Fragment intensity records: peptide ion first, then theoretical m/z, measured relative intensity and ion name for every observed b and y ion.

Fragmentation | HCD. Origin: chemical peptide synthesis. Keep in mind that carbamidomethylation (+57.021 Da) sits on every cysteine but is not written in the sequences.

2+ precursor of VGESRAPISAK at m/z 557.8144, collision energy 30
147.11 [94.4] <y1>
157.10 [12.3] <b2>
218.15 [57.8] <y2>
286.14 [6.1] <b3>
300.66 [2.3] <b6^2>
305.18 [68.8] <y3>
349.19 [7.6] <b7^2>
405.73 [2.2] <b8^2>
415.25 [70.3] <y8^2>
418.27 [5.4] <y4>
449.24 [15.1] <b9^2>
479.77 [12.4] <y9^2>
484.76 [5.2] <b10^2>
508.28 [48.2] <y10^2>
515.32 [13.9] <y5>
529.27 [16.5] <b5>
586.36 [10.6] <y6>
600.31 [23.1] <b6>
697.36 [1.8] <b7>
742.46 [1.9] <y7>
810.45 [70.8] <b8>
829.49 [15.6] <y8>
897.48 [61.1] <b9>
958.53 [8.4] <y9>
968.52 [100.0] <b10>
1015.55 [25.6] <y10>

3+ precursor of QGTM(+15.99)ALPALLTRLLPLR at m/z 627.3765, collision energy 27
175.12 [2.2] <y1>
186.09 [1.7] <b2>
287.14 [0.9] <b3>
385.26 [0.7] <y3>
434.17 [0.6] <b4>
491.33 [1.7] <y8^2>
547.87 [0.9] <y9^2>
583.39 [7.5] <y10^2>
618.29 [0.9] <b6>
631.92 [100.0] <y11^2>
688.46 [26.9] <y12^2>
723.98 [33.2] <y13^2>
797.50 [8.0] <y14^2>
848.02 [5.1] <y15^2>
876.53 [4.2] <y16^2>

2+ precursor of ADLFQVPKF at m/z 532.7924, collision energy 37
166.09 [9.3] <y1>
187.07 [14.6] <b2>
294.18 [23.6] <y2>
300.16 [13.3] <b3>
391.23 [100.0] <y3>
447.22 [2.3] <b4>
490.30 [16.1] <y4>
575.28 [1.2] <b5>
618.36 [7.1] <y5>
765.43 [13.3] <y6>
878.51 [3.2] <y7>
993.54 [1.3] <y8>